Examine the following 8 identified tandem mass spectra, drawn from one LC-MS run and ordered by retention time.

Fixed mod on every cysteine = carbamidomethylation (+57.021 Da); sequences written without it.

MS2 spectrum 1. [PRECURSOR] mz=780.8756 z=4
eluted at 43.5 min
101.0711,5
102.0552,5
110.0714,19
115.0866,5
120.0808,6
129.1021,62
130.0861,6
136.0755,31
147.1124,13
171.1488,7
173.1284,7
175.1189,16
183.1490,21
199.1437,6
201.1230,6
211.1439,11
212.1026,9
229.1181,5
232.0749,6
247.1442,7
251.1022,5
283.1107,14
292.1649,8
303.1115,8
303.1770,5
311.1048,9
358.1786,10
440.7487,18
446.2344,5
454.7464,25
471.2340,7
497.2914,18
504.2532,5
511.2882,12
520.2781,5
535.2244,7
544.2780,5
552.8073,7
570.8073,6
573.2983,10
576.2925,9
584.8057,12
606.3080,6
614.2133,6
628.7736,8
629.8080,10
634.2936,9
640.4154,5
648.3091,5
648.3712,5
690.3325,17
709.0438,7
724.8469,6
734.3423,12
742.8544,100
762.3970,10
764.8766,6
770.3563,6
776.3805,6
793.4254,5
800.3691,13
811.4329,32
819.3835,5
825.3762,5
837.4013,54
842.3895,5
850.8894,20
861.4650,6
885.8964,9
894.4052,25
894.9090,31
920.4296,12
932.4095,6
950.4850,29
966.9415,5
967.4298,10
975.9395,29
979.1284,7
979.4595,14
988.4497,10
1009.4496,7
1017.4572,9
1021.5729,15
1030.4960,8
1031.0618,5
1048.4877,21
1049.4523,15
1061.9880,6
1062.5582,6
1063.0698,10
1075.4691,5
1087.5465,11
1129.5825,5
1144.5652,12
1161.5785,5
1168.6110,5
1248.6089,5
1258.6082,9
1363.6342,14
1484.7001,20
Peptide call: KYKVEYPIM(ox)YSTDPENGHIFNCIQR isolated at M+2 (99%)
PTMs: oxidation on M9
Calculated monoisotopic mass: 3117.4688 Da
Measured neutral mass: 3119.473 Da (M+2 peak)
Residues the ladder does not order: K1-Y2, K3-E5, P14-E15, C22-I23
Labelled peaks:
y1	175.12
y2	303.18
y4	576.29
y5	690.33
y6	837.40
y7	950.49
y8	1087.55
y8 2+	544.28
y9	1144.57
y10	1258.61
y10 2+	629.81
y12	1484.70
y12 2+	742.85
y13 2+	800.37
y14 2+	850.89
y15 2+	894.41
y16 2+	975.94
y17 2+	1049.45
b2	292.16
b5	648.37
b6	811.43
b7 2+	454.75
b8	1021.57
b8 2+	511.29
b9	1168.61
b9 2+	584.81
y12-NH3 2+	734.34
y15-NH3 2+	885.90
y16-H2O 2+	966.94
y16-NH3 2+	967.43
y17-CH4SO 2+	1017.46
b6-H2O	793.43
b7-NH3 2+	446.23
int PI-CO	183.15
int VE-CO	201.12
int PI	211.14
int VE	229.12
int YS	251.10
int M(ox)Y-CO	283.11
int M(ox)Y	311.10
int PIM(ox)	358.18
int YKVE	520.28
int PENGH	535.22
int PENGHI	648.31
immonium Q	101.07
immonium E	102.06
immonium H	110.07
immonium F	120.08
immonium Y	136.08
y15 2+ 13C	894.91

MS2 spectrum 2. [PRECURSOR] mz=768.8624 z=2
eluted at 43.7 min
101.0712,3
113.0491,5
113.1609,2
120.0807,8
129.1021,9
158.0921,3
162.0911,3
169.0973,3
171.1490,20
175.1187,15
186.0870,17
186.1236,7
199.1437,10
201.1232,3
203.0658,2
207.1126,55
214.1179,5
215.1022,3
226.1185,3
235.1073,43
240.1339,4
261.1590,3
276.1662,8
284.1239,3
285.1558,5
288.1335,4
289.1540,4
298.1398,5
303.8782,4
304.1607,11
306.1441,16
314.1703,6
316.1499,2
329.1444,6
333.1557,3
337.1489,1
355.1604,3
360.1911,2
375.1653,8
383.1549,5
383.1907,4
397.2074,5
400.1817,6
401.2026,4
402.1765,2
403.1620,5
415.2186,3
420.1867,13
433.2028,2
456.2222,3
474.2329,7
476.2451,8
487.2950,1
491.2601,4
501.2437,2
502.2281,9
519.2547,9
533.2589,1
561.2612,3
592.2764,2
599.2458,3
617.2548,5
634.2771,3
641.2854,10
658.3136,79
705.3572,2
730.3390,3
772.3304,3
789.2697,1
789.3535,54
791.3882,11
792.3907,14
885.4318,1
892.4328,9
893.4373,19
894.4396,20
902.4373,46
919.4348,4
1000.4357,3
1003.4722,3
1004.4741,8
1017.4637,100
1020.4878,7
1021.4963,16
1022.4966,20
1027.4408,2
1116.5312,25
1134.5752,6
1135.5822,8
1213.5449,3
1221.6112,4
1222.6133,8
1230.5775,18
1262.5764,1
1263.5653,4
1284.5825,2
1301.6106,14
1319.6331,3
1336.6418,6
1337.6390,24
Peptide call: SFANVDIMPQEER isolated at M+1 (99%)
PTMs: none
Calculated monoisotopic mass: 1534.7086 Da
Measured neutral mass: 1535.710 Da (M+1 peak)
Residues the ladder does not order: S1-F2
Labelled peaks:
y1	175.12
y2	304.16
y3	433.20
y4	561.26
y5	658.31
y6	789.35
y7	902.44
y8	1017.46
y9	1116.53
y10	1230.58
y11	1301.61
b2	235.11
b3	306.14
b4	420.19
b5	519.25
b6	634.28
y1-NH3	158.09
y5-NH3	641.29
y6-NH3	772.33
y8-NH3	1000.44
y10-NH3	1213.54
y11-NH3	1284.58
b3-H2O	288.13
b4-H2O	402.18
b4-NH3	403.16
b5-H2O	501.24
b5-NH3	502.23
b6-NH3	617.25
b7-NH3	730.34
a2	207.11
a5	491.26
int AN	186.09
int NV-CO	186.12
int NV	214.12
int VD	215.10
int PQ	226.12
int ANV	285.16
int NVD	329.14
int FAN	333.16
int PQE-H2O	337.15
int PQE	355.16
int ANVD	400.18
immonium Q	101.07
immonium F	120.08

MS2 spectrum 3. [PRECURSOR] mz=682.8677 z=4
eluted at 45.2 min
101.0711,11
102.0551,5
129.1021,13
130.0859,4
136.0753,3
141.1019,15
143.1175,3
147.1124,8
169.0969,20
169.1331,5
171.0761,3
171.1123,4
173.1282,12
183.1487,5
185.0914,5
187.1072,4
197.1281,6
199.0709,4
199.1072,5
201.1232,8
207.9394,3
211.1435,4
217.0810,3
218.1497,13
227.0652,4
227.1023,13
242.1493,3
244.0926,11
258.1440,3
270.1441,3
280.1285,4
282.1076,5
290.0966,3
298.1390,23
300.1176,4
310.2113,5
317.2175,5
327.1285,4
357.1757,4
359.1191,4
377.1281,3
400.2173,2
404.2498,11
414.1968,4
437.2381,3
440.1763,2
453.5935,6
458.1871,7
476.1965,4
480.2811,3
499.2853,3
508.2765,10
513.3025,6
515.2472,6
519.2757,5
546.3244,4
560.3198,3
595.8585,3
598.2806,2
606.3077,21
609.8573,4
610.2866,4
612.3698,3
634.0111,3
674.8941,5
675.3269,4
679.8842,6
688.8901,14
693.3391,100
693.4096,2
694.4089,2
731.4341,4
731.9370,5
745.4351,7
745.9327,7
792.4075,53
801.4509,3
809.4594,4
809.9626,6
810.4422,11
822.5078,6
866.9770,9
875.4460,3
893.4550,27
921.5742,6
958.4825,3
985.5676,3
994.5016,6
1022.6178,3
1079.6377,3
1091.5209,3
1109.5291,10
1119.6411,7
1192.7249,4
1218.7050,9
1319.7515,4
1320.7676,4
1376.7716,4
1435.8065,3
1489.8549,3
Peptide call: APEPISSKPVIVTGLQDTTVSSDSVAK isolated at M+2 (99%)
PTMs: none
Calculated monoisotopic mass: 2725.4386 Da
Measured neutral mass: 2727.442 Da (M+2 peak)
Residues the ladder does not order: A1-P2, P4-I5, S6-I11
Labelled peaks:
y1	147.11
y2	218.15
y3	317.22
y4	404.25
y5	519.28
y6	606.31
y7	693.34
y8	792.41
y9	893.46
y10	994.50
y11	1109.53
b2	169.10
b3	298.14
b5	508.28
b11	1119.64
b11 2+	560.32
b12	1218.71
b12 2+	609.86
b13	1319.75
b14	1376.77
b14 2+	688.89
b15	1489.85
b15 2+	745.44
b16 2+	809.46
b17 2+	866.98
y1-H2O	129.10
y1-NH3	130.09
y2-NH3	201.12
y7-H2O	675.33
y9-H2O	875.45
y11-H2O	1091.52
y12-H2O 2+	610.29
b3-H2O	280.13
b14-H2O 2+	679.88
a2	141.10
a3	270.14
a5	480.28
int GL-CO	143.12
int PV-CO	169.13
int GL	171.11
int PI-CO	183.15
int VS	187.11
int PV	197.13
int DT-H2O	199.07
int PE-CO	199.11
int PI	211.14
int DT	217.08
int PE	227.10
int LQ	242.15
int QD	244.09
int VTG	258.14
int SSD	290.10
int PVI	310.21
int LQD	357.18
int SSDS	377.13
int SSKP	400.22
int GLQD	414.20
int PEPI	437.24
int PISSK	513.30
immonium Q	101.07
immonium E	102.06
b15 2+ 13C	745.93
b16 2+ 13C	809.96

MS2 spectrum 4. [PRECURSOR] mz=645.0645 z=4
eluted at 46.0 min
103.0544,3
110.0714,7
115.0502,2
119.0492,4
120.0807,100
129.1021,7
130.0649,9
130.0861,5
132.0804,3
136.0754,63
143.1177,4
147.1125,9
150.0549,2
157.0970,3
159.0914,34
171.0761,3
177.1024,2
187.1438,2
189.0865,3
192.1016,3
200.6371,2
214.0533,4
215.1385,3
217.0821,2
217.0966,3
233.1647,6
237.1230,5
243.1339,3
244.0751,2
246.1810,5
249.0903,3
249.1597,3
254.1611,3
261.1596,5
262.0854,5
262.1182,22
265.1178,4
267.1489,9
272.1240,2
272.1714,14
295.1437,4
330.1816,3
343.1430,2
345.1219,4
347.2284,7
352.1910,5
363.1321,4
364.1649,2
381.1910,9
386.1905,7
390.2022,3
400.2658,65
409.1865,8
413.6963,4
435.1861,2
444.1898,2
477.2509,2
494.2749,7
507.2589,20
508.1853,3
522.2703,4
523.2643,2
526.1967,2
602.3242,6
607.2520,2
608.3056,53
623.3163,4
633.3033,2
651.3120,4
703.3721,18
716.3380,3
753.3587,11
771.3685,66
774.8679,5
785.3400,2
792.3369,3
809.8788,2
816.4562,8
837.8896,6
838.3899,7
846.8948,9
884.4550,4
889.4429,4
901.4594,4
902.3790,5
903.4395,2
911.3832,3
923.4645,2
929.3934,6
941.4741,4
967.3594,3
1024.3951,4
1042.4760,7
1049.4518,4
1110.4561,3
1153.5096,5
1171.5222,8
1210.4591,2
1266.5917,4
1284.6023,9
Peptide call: GGFFLEIHKTDTSDSGLYTCTVK isolated at M+1 (99%)
PTMs: only the fixed ones
Calculated monoisotopic mass: 2575.2265 Da
Measured neutral mass: 2576.229 Da (M+1 peak)
Residues the ladder does not order: I7-H8, K9-D11, T12-D14
Labelled peaks:
y1	147.11
y2	246.18
y3	347.23
y4	507.26
y5	608.31
y6	771.37
y6 2+	386.19
y7	884.46
y8	941.47
y15 2+	838.39
b2	115.05
b3	262.12
b4	409.19
b5	522.27
b6	651.31
b8	901.46
b11 2+	623.32
b14 2+	774.87
b16 2+	846.89
b17 2+	903.44
y1-H2O	129.10
y1-NH3	130.09
y6-H2O	753.36
y8-H2O	923.46
b6-H2O	633.30
b15-NH3 2+	809.88
b16-H2O 2+	837.89
a4	381.19
a5	494.27
int TS-H2O	171.08
int TS	189.09
int LE-CO	215.14
int TD	217.08
int FL-CO	233.16
int YT-CO	237.12
int LE	243.13
int TC-H2O	244.08
int FL	261.16
int TC	262.09
int YT	265.12
int FF-CO	267.15
int FF	295.14
int TCT-H2O	345.12
int TCT	363.13
int FLE	390.20
int YTCT	526.20
immonium H	110.07
immonium F	120.08
immonium Y	136.08

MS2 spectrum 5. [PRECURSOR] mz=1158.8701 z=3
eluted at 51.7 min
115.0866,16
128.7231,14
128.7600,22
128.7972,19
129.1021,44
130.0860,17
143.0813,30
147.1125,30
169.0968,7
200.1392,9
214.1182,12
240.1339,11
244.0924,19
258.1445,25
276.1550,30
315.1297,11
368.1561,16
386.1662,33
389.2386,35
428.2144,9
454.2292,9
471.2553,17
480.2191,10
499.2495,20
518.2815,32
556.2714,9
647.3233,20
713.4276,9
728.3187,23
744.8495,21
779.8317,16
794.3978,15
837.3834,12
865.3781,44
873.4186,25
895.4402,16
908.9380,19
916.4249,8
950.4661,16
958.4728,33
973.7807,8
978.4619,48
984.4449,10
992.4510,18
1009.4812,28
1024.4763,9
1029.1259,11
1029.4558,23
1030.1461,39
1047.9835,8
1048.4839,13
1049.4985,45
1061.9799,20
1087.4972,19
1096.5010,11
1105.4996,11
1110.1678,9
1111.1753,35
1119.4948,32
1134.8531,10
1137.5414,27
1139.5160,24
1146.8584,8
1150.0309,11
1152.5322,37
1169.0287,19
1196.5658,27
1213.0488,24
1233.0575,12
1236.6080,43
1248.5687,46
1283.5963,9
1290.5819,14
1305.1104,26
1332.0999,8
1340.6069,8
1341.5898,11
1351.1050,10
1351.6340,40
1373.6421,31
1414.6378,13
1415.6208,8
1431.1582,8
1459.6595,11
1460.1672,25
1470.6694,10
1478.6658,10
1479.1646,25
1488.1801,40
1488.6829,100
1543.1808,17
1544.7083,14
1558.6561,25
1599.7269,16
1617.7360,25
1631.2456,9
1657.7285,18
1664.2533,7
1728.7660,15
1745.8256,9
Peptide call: AAAGDLGGDHLAFSCDVAKEHDVQNTFEELEK isolated at M+1 (99%)
PTMs: only the fixed ones
Calculated monoisotopic mass: 3472.5841 Da
Measured neutral mass: 3473.588 Da (M+1 peak)
Residues the ladder does not order: G4-D5, C15-D16
Labelled peaks:
y1	147.11
y2	276.16
y3	389.24
y4	518.28
y5	647.32
y6	794.40
y7	895.44
y8	1009.48
y9	1137.54
y10	1236.61
y11	1351.63
y12	1488.68
y12 2+	744.85
y13	1617.74
y14	1745.83
y14 2+	873.42
y15 2+	908.94
y16 2+	958.47
y19 2+	1139.52
y20 2+	1213.05
y21 2+	1248.57
y22 2+	1305.11
y23 2+	1373.64
y24 2+	1431.16
y25 2+	1459.66
y26 2+	1488.18
y27 2+	1544.71
y29 3+	1087.50
y30 3+	1111.18
y31 3+	1134.85
b2	143.08
b3	214.12
b5	386.17
b6	499.25
b7	556.27
b9	728.32
b10	865.38
b11	978.46
b12	1049.50
b13	1196.57
b14	1283.60
b16	1558.66
b16 2+	779.83
b17	1657.73
b18	1728.77
b21 2+	1061.98
b22 2+	1119.49
b23 2+	1169.03
b24 2+	1233.06
b26 2+	1340.61
b28 2+	1478.67
b29 2+	1543.18
b30 2+	1599.73
b31 2+	1664.25
y1-H2O	129.10
y1-NH3	130.09
y2-H2O	258.14
y8-NH3	992.45
y26-H2O 2+	1479.16
b5-H2O	368.16
b20-H2O 2+	984.44
b26-NH3 2+	1332.10
a2	115.09
a6	471.26
a10	837.38
a11	950.47
p-H2O 3+	1152.53
int AK	200.14
int AGD	244.09
int AAGD	315.13
int HDVQ	480.22
y25 2+ 13C	1460.17

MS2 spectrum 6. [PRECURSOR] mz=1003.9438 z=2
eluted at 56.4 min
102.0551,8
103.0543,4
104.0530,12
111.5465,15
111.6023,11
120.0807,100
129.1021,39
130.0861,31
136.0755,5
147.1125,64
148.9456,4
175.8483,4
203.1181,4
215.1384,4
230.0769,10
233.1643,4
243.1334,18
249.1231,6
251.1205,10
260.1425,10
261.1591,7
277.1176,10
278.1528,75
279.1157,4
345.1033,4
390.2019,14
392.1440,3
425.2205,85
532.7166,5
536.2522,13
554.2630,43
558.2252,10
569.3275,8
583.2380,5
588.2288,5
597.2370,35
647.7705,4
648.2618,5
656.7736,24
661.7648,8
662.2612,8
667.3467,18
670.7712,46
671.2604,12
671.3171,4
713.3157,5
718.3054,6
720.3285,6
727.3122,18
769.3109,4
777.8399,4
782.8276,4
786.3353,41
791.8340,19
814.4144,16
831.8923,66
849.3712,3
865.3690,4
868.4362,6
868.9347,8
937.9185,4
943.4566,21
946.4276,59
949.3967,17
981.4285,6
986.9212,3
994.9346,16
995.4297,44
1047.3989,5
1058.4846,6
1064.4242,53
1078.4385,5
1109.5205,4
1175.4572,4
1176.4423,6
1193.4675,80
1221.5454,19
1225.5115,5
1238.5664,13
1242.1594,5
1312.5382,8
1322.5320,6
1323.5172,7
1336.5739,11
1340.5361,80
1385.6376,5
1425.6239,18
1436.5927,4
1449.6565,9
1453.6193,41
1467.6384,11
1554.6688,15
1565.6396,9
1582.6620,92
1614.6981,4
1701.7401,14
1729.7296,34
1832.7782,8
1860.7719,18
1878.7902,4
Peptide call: N(deam)NDGRIDYDEFLEFMK (95%)
PTMs: deamidation on N1
Calculated monoisotopic mass: 2005.8728 Da
Measured neutral mass: 2005.873 Da
Residues the ladder does not order: G4-R5
Labelled peaks:
y1	147.11
y2	278.15
y3	425.22
y4	554.26
y5	667.35
y6	814.41
y7	943.46
y8	1058.48
y9	1221.55
y10	1336.57
y11	1449.66
y13 2+	831.89
y15 2+	946.43
b2	230.08
b3	345.10
b5	558.23
b7	786.34
b8	949.40
b9	1064.42
b9 2+	532.72
b10	1193.47
b10 2+	597.24
b11	1340.54
b11 2+	670.77
b12	1453.62
b12 2+	727.31
b13	1582.66
b13 2+	791.83
b14	1729.73
b14 2+	865.37
b15	1860.77
y1-H2O	129.10
y1-NH3	130.09
y2-H2O	260.14
y4-H2O	536.25
y15-NH3 2+	937.92
b7-NH3	769.31
b9-NH3	1047.40
b10-H2O	1175.46
b10-NH3	1176.44
b10-H2O 2+	588.23
b11-H2O	1322.53
b11-NH3	1323.52
b11-H2O 2+	661.76
b11-NH3 2+	662.26
b12-NH3	1436.59
b12-H2O 2+	718.31
b13-NH3	1565.64
b13-H2O 2+	782.83
a11	1312.54
a12	1425.62
a13	1554.67
a14	1701.74
a15	1832.78
p-H2O 2+	994.93
p-NH3 2+	995.43
int LE-CO	215.14
int FL-CO	233.16
int LE	243.13
int EF-CO	249.12
int FM-CO	251.12
int FL	261.16
int EF	277.12
int FM	279.12
int EFL	390.20
int DEF	392.14
immonium E	102.06
immonium M	104.05
immonium F	120.08
immonium Y	136.08

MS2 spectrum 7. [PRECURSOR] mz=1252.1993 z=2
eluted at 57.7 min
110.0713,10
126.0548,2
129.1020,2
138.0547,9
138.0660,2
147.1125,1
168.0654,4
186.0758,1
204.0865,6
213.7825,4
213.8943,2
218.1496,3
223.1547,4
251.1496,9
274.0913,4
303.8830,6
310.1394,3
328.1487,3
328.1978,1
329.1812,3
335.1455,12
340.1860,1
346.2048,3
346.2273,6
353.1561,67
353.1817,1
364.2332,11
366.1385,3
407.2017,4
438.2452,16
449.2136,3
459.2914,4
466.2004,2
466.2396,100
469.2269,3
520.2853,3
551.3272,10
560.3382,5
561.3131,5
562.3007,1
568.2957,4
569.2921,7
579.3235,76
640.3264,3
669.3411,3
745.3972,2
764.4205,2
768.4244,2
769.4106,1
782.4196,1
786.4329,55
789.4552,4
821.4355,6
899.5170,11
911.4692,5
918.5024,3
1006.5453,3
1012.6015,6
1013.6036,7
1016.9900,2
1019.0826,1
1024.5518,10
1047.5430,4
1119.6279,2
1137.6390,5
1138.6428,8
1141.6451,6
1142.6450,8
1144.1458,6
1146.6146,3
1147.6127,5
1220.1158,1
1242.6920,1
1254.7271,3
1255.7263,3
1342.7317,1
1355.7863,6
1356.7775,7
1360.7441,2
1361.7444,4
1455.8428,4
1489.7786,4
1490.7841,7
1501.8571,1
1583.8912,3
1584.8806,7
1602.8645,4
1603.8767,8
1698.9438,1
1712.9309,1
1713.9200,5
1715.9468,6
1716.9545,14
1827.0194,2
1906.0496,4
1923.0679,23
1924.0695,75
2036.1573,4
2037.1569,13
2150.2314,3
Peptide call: SQHIIPLEEVTLELLPETLQAK isolated at M+2 (99%)
PTMs: none
Calculated monoisotopic mass: 2500.3789 Da
Measured neutral mass: 2502.384 Da (M+2 peak)
Residues the ladder does not order: S1-H3, P6-L7, P16-E17
Labelled peaks:
y1	147.11
y2	218.15
y3	346.20
y4	459.29
y5	560.34
y7	786.43
y8	899.52
y9	1012.60
y10	1141.65
y11	1254.73
y12	1355.79
y14	1583.89
y15	1712.93
y17	1923.07
y18	2036.16
b3	353.16
b4	466.24
b5	579.32
b7	789.46
b8	918.50
b9	1047.54
b10	1146.61
b12	1360.74
b13	1489.78
b13 2+	745.40
b14	1602.86
b15	1715.95
y1-H2O	129.10
y3-H2O	328.20
y3-NH3	329.18
y7-H2O	768.42
y7-NH3	769.41
y17-NH3	1906.05
b3-H2O	335.15
b4-NH3	449.21
b5-H2O	561.31
b5-NH3	562.30
b12-H2O	1342.73
a4	438.25
a5	551.33
p-NH3 2+	1242.69
int HI-CO	223.15
int HI	251.15
int PET-H2O	310.14
int PET	328.15
int PLE	340.19
int HII	364.23
int PLEE	469.23
int PLEEV	568.30
int PETLQ	569.29
int PETLQA	640.33
int PLEEVT	669.34
immonium H	110.07
y9 13C	1013.60
y10 13C	1142.65
b10 13C	1147.61
y11 13C	1255.73
b12 13C	1361.74
b13 13C	1490.78
b14 13C	1603.88
y15 13C	1713.92
b15 13C	1716.95
y17 13C	1924.07
y18 13C	2037.16

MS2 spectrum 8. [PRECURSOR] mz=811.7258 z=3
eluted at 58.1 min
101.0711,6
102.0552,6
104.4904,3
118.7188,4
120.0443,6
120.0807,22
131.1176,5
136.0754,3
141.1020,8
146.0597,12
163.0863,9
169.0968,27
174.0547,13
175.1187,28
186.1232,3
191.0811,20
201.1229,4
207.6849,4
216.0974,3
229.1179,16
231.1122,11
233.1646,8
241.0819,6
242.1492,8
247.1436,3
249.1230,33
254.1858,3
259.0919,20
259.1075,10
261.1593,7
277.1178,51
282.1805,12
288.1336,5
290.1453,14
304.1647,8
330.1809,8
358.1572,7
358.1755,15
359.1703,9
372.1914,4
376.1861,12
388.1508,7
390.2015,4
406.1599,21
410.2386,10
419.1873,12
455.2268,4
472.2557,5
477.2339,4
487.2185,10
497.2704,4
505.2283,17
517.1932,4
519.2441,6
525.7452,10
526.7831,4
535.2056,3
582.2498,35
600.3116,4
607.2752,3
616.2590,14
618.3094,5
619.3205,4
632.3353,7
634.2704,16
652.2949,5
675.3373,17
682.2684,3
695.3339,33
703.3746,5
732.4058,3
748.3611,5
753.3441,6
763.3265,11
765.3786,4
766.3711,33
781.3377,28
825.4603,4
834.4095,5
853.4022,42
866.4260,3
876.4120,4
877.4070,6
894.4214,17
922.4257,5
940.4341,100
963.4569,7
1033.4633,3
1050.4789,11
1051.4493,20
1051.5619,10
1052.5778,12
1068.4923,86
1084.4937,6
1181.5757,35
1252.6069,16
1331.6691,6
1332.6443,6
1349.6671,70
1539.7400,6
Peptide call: EFVEEFIW(kyn)PAIQSSALYEDR (90%)
PTMs: oxidation to kynurenine on W8
Calculated monoisotopic mass: 2432.1536 Da
Measured neutral mass: 2432.156 Da
Residues the ladder does not order: E1-F2, P9-A10
Labelled peaks:
y1	175.12
y2	290.15
y3	419.19
y4	582.25
y5	695.33
y6	766.37
y7	853.40
y8	940.43
y9	1068.49
y10	1181.58
y12	1349.67
y12 2+	675.34
y13	1539.74
b2	277.12
b3	376.19
b4	505.23
b5	634.27
b6	781.34
b7	894.42
b8	1084.49
y6-H2O	748.36
y8-H2O	922.43
y9-H2O	1050.48
y9-H2O 2+	525.75
y12-NH3	1332.64
b2-H2O	259.11
b3-H2O	358.18
b4-H2O	487.22
b5-H2O	616.26
b6-H2O	763.33
b7-H2O	876.41
a1	102.06
a2	249.12
a4	477.23
a6	753.34
a7	866.43
int PA-CO	141.10
int PA	169.10
int VE-CO	201.12
int QS	216.10
int VE	229.12
int FI-CO	233.16
int EE-H2O	241.08
int IQ	242.15
int FV	247.14
int EE	259.09
int FI	261.16
int PAI	282.18
int W(kyn)P	288.13
int IW(kyn)	304.16
int VEE	358.16
int W(kyn)PA	359.17
int EFI-H2O	372.19
int EEF-H2O	388.15
int EFI	390.20
int EEF	406.16
int PAIQ	410.24
int IW(kyn)PA	472.26
int PAIQS	497.27
int EEFI	519.24
immonium Q	101.07
immonium F	120.08
immonium Y	136.08

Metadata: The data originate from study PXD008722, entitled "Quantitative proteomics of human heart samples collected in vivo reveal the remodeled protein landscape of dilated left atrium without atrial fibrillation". Sample origin: Homo sapiens. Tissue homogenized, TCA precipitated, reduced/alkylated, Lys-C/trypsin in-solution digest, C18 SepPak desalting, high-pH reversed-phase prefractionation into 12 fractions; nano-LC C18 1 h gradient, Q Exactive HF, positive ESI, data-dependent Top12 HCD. Conditions of this sample: material: right atrium biopsy; clinical group: mitral valve regurgitation; fraction: 3. For digestion, trypsin was used. Peptide fragmentation: HCD.